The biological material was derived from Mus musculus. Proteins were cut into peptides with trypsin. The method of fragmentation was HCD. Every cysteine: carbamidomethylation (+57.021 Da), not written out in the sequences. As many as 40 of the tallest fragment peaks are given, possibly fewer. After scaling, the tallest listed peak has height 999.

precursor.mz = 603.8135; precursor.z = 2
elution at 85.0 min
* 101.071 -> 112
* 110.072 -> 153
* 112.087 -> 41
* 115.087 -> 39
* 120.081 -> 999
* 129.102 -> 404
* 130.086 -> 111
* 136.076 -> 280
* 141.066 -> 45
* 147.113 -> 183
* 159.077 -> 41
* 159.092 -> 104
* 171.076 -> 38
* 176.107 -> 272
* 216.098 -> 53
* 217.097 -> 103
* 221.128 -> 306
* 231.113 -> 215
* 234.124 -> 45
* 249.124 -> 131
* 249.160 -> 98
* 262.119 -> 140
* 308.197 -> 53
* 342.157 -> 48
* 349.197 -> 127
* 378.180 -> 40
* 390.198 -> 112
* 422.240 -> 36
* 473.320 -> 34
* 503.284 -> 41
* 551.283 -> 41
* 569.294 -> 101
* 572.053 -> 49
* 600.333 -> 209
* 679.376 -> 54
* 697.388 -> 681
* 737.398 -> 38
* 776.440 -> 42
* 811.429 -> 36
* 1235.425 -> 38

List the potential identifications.
#1 FTFNPPINEK, almost certain

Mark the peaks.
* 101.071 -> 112 ?
* 110.072 -> 153 ?
* 112.087 -> 41 ?
* 115.087 -> 39 ?
* 120.081 -> 999 imm F
* 129.102 -> 404 y1-H2O
* 130.086 -> 111 y1-NH3
* 136.076 -> 280 ?
* 141.066 -> 45 ?
* 147.113 -> 183 y1
* 159.077 -> 41 ?
* 159.092 -> 104 ?
* 171.076 -> 38 ?
* 176.107 -> 272 ?
* 216.098 -> 53 ?
* 217.097 -> 103 ?
* 221.128 -> 306 a2
* 231.113 -> 215 b2-H2O
* 234.124 -> 45 int FN-CO
* 249.124 -> 131 b2
* 249.160 -> 98 ?
* 262.119 -> 140 int FN
* 308.197 -> 53 int PPI
* 342.157 -> 48 ?
* 349.197 -> 127 y6^2
* 378.180 -> 40 b3-H2O
* 390.198 -> 112 y3
* 422.240 -> 36 int NPPI
* 473.320 -> 34 ?
* 503.284 -> 41 y4
* 551.283 -> 41 int PPINE
* 569.294 -> 101 ?
* 572.053 -> 49 ?
* 600.333 -> 209 y5
* 679.376 -> 54 y6-H2O
* 697.388 -> 681 y6
* 737.398 -> 38 ?
* 776.440 -> 42 ?
* 811.429 -> 36 y7
* 1235.425 -> 38 ?

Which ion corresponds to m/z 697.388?
Assignment for m/z 697.388: y6, i.e. the last 6 residues (PPINEK), charge 1+.

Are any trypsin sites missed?
Missed sites: 0.